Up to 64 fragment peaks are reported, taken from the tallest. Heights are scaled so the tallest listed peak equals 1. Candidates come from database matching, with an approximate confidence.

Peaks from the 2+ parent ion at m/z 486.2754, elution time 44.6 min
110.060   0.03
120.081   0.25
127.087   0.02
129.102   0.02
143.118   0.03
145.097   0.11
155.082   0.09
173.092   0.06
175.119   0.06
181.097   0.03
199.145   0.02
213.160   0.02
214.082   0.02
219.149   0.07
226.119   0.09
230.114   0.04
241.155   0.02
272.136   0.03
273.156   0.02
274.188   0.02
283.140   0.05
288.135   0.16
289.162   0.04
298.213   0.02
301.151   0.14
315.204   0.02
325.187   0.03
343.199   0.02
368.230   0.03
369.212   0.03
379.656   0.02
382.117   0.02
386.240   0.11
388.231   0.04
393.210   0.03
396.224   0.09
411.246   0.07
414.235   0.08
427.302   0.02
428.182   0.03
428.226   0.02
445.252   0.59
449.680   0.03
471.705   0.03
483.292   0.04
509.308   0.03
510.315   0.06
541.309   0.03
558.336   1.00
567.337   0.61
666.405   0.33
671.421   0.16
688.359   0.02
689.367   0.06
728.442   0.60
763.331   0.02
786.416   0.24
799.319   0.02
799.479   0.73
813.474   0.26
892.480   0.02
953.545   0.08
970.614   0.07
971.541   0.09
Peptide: GTFVGVHVR (confidence 0.99)
Modifications: none
Formula: C44H70N14O11
Calculated mass: 970.5348 Da
Error: +1.4 ppm
Matched intensity: 26%
Bonds covered: 7 of 8
Measured neutral mass: 970.536 Da
Peak assignments: 175.12: y1 | 274.19: y2 | 411.25: y3 | 510.32: y4 | 567.34: y5 | 666.41: y6 | 813.47: y7 | 288.14: b3-H2O | 971.54: precursor | 120.08: imm F
Likely interfering peptide: ATAGIIGVNR (2+, m/z 486.29): 173.09: b2 | 289.16: y2 | 301.15: b4 | 388.23: y3 | 414.24: b5 | 445.25: y4 | 558.34: y5 | 671.42: y6 | 728.44: y7 | 799.48: y8

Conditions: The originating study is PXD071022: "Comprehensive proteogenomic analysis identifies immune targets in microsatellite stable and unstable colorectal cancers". Organism of origin: Homo sapiens. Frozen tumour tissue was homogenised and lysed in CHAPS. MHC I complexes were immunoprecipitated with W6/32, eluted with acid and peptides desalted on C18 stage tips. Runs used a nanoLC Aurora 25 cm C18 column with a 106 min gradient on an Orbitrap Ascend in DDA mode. Conditions of this sample: material: primary tumor tissue (colon); clinical group: colorectal adenocarcinoma; extract: HLA class I peptides (W6/32 immunoprecipitation). Prep note: protease digestion skipped. Spectra were acquired on Orbitrap Ascend.